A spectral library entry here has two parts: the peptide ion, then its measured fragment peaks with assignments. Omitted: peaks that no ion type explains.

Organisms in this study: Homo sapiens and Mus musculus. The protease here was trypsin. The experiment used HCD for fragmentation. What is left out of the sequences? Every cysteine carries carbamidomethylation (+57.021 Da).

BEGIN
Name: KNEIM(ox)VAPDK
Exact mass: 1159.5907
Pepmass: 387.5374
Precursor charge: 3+
mz,Relative intensity,Ion
129.102,1.000,y1-H2O
130.086,0.638,y1-NH3
147.113,0.808,y1
226.118,0.661,b2-NH3
243.143,0.128,b2
244.130,0.295,y2-H2O
262.139,0.135,y2
359.192,0.463,y3
430.227,0.082,y4
485.274,0.217,b4
529.288,0.086,y5
END
ID confidence: 0.99

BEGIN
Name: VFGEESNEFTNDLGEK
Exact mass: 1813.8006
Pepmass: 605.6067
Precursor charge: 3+
mz,Relative intensity,Ion
120.081,1.000,immonium F
129.102,0.157,y1-H2O
130.086,0.068,y1-NH3
147.113,0.133,y1
159.077,0.083,internal-GE-CO
184.072,0.019,internal-SN-H2O
187.071,0.121,internal-GE
202.083,0.030,internal-SN
205.098,0.032,internal-FG
216.098,0.029,internal-TN
219.149,0.296,a2
221.128,0.025,internal-FT-CO
230.079,0.039,internal-ND
231.115,0.020,internal-FT-H2O
244.093,0.039,internal-NE
247.144,0.120,b2
249.125,0.025,internal-FT
258.145,0.020,y2-H2O
304.166,0.032,b3
313.114,0.023,internal-ESN-H2O
316.114,0.035,internal-GEE
331.123,0.074,internal-ESN
333.176,0.152,y3
334.140,0.035,internal-FGE
433.204,0.027,b4
446.261,0.132,y4
463.182,0.037,internal-FGEE
534.253,0.036,a5
561.290,0.103,y5
562.247,0.044,b5
658.303,0.032,y6-NH3
675.330,0.236,y6
746.302,0.026,b7-NH3
759.353,0.050,y7-NH3
763.322,0.051,b7
776.379,0.515,y7
874.360,0.019,b8-H2O
875.347,0.026,b8-NH3
892.366,0.083,b8
905.433,0.059,y8-H2O
923.446,0.256,y8
1034.480,0.035,y9-H2O
1035.466,0.026,y9-NH3
1052.487,0.052,y9
1166.532,0.026,y10
1236.544,0.020,y11-NH3
1253.557,0.019,y11
END
ID confidence: 0.99